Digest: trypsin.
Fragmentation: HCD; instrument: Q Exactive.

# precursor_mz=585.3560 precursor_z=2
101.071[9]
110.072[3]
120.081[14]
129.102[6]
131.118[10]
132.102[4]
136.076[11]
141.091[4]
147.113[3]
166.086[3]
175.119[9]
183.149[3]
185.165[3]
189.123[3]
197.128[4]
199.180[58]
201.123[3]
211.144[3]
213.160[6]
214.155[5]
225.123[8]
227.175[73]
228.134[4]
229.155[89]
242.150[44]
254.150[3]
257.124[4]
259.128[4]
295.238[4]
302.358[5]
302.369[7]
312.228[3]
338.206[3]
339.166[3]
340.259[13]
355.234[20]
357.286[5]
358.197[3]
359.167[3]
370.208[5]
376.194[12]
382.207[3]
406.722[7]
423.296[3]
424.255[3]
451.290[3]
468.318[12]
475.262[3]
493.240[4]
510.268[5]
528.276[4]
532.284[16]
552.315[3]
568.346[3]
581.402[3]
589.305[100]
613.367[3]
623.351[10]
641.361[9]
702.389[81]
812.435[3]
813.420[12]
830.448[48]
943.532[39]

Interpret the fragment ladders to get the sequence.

The precursor has m/z 585.3560 and charge 2+, which gives a neutral mass of 1168.697 Da.

y ladder, read from the C-terminal end, beginning with water plus a proton (19.018):
y1 175.119: +156.101 = R
y3 376.194: +201.075 = a mass that would fit N + S
y4 475.262: +99.068 = V
y5 532.284: +57.022 = G
y6 589.305: +57.021 = G
y7 702.389: +113.084 = L/I
y8 830.448: +128.059 = Q
y9 943.532: +113.084 = L/I
MH+ minus the last y ion: 226.17 = a mass that would fit L/I + L/I

b-ion series, N-terminus onward, starting at 1.007 (a proton):
b2 227.175: +226.168 = a mass that would fit L/I + L/I
b3 340.259: +113.084 = L/I
b4 468.318: +128.059 = Q
b5 581.402: +113.084 = L/I

So far the sequence reads <gap 226.168>LQLGGV<gap 201.075>R, with masses in place of the unread parts. Read L as L or I.

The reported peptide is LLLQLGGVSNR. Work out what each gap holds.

LL accounts for the 226.168 gap (calc. 226.168).
SN accounts for the 201.075 gap (calc. 201.075).
Peptide mass: 1168.693 Da (calculated).

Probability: 99%
Peak assignments: 101.071 (imm(Q)), 175.119 (y1), 199.180 (a2), 214.155 (LQ-CO internal), 227.175 (b2), 228.134 (LGG internal), 242.150 (LQ internal), 340.259 (b3), 355.234 (LLQ internal), 359.167 (y3-NH3), 376.194 (y3), 406.722 (y8-H2O 2+), 451.290 (b4-NH3), 468.318 (b4), 475.262 (y4), 532.284 (y5), 581.402 (b5), 589.305 (y6), 702.389 (y7), 812.435 (y8-H2O), 813.420 (y8-NH3), 830.448 (y8), 943.532 (y9)